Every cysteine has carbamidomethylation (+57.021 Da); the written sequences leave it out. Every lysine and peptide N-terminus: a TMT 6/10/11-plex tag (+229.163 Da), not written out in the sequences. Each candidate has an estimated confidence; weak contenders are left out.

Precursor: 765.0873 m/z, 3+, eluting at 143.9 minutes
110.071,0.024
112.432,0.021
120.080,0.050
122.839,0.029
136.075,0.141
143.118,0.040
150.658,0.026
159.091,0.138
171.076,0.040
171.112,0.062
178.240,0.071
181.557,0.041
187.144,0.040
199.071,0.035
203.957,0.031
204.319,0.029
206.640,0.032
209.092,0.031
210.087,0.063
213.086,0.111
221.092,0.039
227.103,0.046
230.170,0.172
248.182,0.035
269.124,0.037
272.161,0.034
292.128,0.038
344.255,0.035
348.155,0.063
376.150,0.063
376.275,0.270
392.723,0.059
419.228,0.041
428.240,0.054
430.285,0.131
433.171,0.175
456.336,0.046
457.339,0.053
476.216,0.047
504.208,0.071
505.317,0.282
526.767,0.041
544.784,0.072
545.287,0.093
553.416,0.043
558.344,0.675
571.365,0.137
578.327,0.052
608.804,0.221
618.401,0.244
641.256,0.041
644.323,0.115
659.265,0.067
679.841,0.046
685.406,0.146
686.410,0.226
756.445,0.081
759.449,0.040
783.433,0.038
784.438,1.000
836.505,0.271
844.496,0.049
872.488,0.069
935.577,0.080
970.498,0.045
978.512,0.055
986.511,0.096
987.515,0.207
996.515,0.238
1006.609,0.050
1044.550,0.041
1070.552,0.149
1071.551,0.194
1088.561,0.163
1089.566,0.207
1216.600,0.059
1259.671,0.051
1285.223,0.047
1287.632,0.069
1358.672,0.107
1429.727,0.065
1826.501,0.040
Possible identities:
- TVQPEPDYGAAVAFLEK (confidence 99%)
Molecular formula: C100[13C]8H167N21[15N]2O31 | Precursor mass error: -0.3 ppm | Taxon: Felis catus | Residues the ladder does not order: T1-V2, P4-E5, P6-D7, Y8-G9, A13-F14
Labelled peaks:
| m/z | ion |
|---|---|
| 120.080 | Imm-F |
| 136.075 | Imm-Y |
| 143.118 | internal AV-CO |
| 171.112 | internal AV |
| 209.092 | internal PE-H2O |
| 213.086 | internal PD |
| 221.092 | internal YG |
| 227.103 | internal PE |
| 230.170 | cleaved tag |
| 292.128 | internal YGA |
| 376.150 | internal PDY |
| 376.275 | y1 |
| 430.285 | b2 |
| 433.171 | internal PDYG |
| 504.208 | internal PDYGA |
| 505.317 | y2 |
| 558.344 | b3 |
| 618.401 | y3 |
| 659.265 | internal PEPDYG |
| 756.445 | a5 |
| 784.438 | b5 |
| 836.505 | y5 |
| 935.577 | y6 |
| 978.512 | b7-H2O |
| 996.515 | b7 |
| 1006.609 | y7 |
| 1216.600 | b9 |
| 1287.632 | b10 |
| 1358.672 | b11 |

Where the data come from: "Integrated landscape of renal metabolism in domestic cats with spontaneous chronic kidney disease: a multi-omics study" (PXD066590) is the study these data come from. The material is from Felis catus. Recorded for this sample: material: kidney medulla. Proteolysis: trypsin. Acquired on Orbitrap Fusion Lumos.